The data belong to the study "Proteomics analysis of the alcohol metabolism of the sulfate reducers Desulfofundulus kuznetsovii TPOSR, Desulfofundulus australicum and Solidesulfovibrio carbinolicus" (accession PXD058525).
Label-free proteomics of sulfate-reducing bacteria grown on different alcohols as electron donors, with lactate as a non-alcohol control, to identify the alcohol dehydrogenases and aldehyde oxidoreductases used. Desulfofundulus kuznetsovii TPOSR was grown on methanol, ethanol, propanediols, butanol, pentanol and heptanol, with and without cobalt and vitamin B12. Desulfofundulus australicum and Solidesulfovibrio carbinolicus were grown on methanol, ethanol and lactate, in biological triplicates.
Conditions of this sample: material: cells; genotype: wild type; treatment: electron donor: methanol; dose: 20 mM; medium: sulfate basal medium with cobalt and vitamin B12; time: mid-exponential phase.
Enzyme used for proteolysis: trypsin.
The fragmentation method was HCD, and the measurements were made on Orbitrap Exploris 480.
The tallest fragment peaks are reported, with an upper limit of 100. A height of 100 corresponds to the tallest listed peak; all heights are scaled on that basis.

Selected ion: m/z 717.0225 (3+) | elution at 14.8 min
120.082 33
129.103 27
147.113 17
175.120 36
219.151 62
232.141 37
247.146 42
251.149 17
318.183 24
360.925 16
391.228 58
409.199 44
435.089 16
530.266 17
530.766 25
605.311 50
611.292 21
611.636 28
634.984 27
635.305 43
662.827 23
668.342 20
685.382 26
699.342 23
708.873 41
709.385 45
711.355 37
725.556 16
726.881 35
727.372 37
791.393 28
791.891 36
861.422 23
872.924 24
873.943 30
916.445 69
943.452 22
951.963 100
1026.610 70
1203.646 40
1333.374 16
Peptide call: FVASYEKDGQAGDIREHAR (99%)
Modified residues: none; Calculated mass: 2148.0348 Da; Error: +5.0 ppm; Intensity explained: 48%; Bond coverage: 9 of 18; Measured neutral mass: 2148.046 Da
Annotated peaks: y1 = 175.120, y6++ = 391.228, y11++ = 605.311, y12++ = 662.827, y13++ = 726.881, y14++ = 791.393, y15++ = 872.924, y16++ = 916.445, y17++ = 951.963, b2 = 247.146, b3 = 318.183, b17-H2O++ = 943.452, a2 = 219.151, precursor-NH3+++ = 711.355, immonium F = 120.082, y14++ isotope = 791.891